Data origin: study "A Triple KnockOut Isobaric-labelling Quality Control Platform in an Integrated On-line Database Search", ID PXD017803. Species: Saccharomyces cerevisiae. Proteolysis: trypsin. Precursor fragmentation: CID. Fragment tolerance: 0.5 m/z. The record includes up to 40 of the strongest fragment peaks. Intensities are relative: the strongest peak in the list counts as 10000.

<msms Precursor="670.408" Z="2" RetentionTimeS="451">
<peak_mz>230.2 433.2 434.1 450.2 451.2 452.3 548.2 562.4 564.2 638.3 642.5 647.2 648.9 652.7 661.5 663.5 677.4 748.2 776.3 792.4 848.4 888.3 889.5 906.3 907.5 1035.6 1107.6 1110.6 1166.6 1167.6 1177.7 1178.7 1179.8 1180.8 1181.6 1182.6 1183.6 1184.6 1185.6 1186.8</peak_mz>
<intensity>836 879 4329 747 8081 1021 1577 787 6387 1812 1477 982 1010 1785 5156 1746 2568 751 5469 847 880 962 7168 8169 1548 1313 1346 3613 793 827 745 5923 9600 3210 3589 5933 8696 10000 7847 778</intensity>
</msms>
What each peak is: 451.2 is y1 +K[iTRAQ8plex] | 564.2 is y2 +L | 677.4 is y3 +I | 792.4 is y4 +D | 433.2 is b2 +[iTRAQ8plex]-AG | 548.2 is b3 +D | 776.3 is b5 +DI | 889.5 is b6 +L | 748.2 is a5 | 661.5 is p-H2O 2+ | 452.3 is y1 isotope
Best match: [iTRAQ8plex]-AGDDILK[iTRAQ8plex] (98%)
Modified residues: an iTRAQ 8-plex tag on the N-terminus and an iTRAQ 8-plex tag on K7; Elemental formula: C45[13C]14H102N14[15N]2O18; Calculated mass: 1338.7968 Da; Matched intensity: 30%; Cleavages seen: 5 of 6; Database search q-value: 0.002; Protein's organism: Saccharomyces cerevisiae; Order not fixed by the main ion series: A1-G2